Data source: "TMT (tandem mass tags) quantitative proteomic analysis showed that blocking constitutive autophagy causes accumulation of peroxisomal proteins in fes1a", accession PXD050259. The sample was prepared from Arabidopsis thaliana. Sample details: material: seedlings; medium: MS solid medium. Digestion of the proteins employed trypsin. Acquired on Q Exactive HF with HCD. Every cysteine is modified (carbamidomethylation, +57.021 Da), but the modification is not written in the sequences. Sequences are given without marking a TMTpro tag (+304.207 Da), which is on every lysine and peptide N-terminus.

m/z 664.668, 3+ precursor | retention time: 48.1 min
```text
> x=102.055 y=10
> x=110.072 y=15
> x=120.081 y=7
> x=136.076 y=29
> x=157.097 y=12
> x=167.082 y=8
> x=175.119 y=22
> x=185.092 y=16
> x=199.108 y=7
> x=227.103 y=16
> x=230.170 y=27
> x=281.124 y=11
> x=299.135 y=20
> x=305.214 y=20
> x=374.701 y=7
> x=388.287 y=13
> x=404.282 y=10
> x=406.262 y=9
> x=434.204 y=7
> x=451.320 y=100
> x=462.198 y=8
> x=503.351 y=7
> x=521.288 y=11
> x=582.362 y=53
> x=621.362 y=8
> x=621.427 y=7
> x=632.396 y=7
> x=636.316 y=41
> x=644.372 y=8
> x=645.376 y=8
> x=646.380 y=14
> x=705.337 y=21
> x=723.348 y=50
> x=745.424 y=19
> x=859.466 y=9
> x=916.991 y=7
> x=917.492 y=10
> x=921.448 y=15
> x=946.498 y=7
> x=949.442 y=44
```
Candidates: {"TDDSPEPSNYMK": "near certain, 99%"}
Mods: only the fixed ones
Elemental formula: C73[13C]14H136N16[15N]4O30S
Monoisotopic mass: 1990.9803 Da
Residues whose order the peaks leave open: P5-E6
Fragment assignments:
| m/z | ion |
|---|---|
| 451.320 | y1 |
| 582.362 | y2 |
| 723.348 | b4 |
| 949.442 | b6 |
| 636.316 | b3 |
| 136.076 | Imm-Y |
| 705.337 | b4-H2O |
| 305.214 | intact tag |
| 299.135 | PSN internal |
| 745.424 | y3 |
| 185.092 | SP internal |
| 227.103 | PE internal |
| 921.448 | a6 |
| 157.097 | SP-CO internal |
| 281.124 | PSN-H2O internal |
| 521.288 | b2 |
| 102.055 | Imm-E |
| 406.262 | b1 |
| 859.466 | y4 |
| 167.082 | SP-H2O internal |
| 462.198 | PSNY internal |
| 946.498 | y5 |
| 199.108 | PE-CO internal |